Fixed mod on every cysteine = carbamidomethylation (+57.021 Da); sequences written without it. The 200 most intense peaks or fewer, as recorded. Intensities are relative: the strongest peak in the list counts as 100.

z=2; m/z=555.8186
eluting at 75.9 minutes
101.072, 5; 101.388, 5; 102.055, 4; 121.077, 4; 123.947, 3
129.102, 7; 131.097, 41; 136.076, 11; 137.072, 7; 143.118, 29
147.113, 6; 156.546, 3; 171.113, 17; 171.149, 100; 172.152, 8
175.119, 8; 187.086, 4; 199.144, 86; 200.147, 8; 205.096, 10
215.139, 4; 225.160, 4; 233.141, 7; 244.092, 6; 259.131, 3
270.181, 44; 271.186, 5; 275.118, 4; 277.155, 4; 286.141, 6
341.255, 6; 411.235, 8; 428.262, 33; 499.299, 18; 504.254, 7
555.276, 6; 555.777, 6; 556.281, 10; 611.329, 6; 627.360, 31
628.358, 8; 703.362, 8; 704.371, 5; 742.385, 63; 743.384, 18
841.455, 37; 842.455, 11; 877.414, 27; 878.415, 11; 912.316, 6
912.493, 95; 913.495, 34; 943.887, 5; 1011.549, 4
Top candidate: VVAVDQAPGVR (firm, 99%)
Modifications: none | Calculated mass: 1109.6193 Da | Precursor error: +3.0 ppm | Matched intensity: 75% | Measured neutral mass: 1109.623 Da | Order not shown by the fragments: P8-V10
Explained peaks: 171.149 [a(2)], 912.493 [y(9)], 199.144 [b(2)], 742.385 [y(7)], 270.181 [b(3)], 841.455 [y(8)], 913.495 [y(9) isotope], 428.262 [y(4)], 627.360 [y(6)], 143.118 [VA-CO internal], 743.384 [y(7) isotope], 499.299 [y(5)], 171.113 [VA internal], 842.455 [y(8) isotope], 200.147 [b(2) isotope], 172.152 [a(2) isotope], 175.119 [y(1)], 628.358 [y(6) isotope], 411.235 [y(4)-NH3], 244.092 [DQ internal], 286.141 [AVD internal], 271.186 [b(3) isotope], 101.072 [immonium Q], 1011.549 [y(10)]

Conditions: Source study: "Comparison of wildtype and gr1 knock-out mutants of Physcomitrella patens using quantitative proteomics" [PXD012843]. Taxonomy: Physcomitrium patens. Conditions of this sample: material: protonema; treatment: high light; time: 1 h; mixed genotypes: wild type background (plastid roGFP2 sensor line) and gr1 knockout. Digestion was done with trypsin. Fragment spectra were generated by HCD and measured on Q Exactive.